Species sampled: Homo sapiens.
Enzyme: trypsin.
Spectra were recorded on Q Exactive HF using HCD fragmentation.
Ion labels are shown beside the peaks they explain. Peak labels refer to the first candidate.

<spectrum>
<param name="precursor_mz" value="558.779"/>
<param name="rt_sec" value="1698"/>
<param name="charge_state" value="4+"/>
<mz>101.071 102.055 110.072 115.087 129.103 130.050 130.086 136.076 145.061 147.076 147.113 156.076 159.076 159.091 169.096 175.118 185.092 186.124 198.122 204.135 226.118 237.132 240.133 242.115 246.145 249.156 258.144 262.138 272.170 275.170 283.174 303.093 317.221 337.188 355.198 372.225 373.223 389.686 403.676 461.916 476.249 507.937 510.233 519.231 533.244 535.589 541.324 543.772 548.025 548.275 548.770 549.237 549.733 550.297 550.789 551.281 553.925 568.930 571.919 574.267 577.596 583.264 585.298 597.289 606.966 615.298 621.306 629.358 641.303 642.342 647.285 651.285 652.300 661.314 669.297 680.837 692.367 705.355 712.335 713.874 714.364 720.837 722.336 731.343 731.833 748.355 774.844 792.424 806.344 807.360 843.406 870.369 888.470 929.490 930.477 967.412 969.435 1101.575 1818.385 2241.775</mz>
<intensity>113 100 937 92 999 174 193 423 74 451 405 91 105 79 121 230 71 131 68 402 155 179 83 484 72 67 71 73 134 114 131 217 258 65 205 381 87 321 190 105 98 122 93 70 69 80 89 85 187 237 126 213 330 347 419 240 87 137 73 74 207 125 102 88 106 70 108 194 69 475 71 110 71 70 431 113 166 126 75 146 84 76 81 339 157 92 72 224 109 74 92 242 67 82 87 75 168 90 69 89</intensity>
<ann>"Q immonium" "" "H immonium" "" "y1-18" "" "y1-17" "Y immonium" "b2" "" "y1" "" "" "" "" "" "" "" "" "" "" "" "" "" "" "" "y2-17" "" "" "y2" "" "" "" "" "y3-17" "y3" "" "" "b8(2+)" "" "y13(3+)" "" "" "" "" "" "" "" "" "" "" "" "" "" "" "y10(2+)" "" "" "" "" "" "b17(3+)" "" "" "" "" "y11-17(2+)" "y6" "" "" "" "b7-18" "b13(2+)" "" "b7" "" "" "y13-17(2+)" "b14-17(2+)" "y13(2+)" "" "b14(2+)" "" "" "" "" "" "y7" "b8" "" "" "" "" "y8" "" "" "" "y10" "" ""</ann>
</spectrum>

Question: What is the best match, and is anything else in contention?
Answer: GSGKDSHHPAR(+0.98)TAHYGSLPQK
Confidence: 90%

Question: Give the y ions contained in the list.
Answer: y1, y2, y3, y6, y7, y8, y10 and y13.